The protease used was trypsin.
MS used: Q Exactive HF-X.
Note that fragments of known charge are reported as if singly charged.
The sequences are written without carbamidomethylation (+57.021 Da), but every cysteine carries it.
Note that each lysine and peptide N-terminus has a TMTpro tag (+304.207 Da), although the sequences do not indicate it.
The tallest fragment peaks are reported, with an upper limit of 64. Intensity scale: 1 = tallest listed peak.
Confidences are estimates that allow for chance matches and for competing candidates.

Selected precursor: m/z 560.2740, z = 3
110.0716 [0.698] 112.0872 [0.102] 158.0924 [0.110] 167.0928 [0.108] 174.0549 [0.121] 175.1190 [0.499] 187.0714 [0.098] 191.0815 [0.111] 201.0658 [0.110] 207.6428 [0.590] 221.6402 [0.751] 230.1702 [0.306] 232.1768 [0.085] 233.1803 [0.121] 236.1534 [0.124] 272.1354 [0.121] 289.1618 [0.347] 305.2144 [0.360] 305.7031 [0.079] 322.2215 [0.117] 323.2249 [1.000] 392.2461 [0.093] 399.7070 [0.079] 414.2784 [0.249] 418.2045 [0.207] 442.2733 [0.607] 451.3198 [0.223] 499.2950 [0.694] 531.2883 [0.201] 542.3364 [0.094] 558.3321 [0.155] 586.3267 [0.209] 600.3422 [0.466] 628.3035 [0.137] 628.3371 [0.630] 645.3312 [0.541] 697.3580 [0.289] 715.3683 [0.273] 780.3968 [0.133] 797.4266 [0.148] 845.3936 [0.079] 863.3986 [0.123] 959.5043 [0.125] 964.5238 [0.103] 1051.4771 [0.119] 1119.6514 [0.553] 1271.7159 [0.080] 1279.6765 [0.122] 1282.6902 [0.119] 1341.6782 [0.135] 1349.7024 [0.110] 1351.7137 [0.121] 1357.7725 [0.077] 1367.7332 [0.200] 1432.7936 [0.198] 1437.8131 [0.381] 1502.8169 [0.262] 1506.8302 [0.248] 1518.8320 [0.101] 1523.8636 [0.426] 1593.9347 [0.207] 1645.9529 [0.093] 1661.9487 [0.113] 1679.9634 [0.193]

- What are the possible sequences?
  HGESTW[+31.9898]NLENR (0.90)

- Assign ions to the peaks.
  y1 at 175.1190; y2 at 289.1618; y3 at 418.2045; y4 at 531.2883; y5 at 645.3312; y6 at 863.3986; y8 at 1051.4771; b1 at 442.2733; b1²⁺ at 221.6402; b2 at 499.2950; b3 at 628.3371; b4 at 715.3683; y1-NH3 at 158.0924; y2-NH3 at 272.1354; y5-NH3 at 628.3035; y6-H2O at 845.3936; b4-H2O at 697.3580; b5-H2O²⁺ at 399.7070; a1 at 414.2784; a3 at 600.3422; int GE at 187.0714; imm. H at 110.0716; imm. R-NH3 at 112.0872; cleaved tag at 305.2144

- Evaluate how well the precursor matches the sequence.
  Calculated m/z 560.2750 implies an error of -1.8 ppm.

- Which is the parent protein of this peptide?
  Phosphoglycerate mutase (PGAM1, A0A9F2N4V8), residues 12 to 22.

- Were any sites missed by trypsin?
  No, none.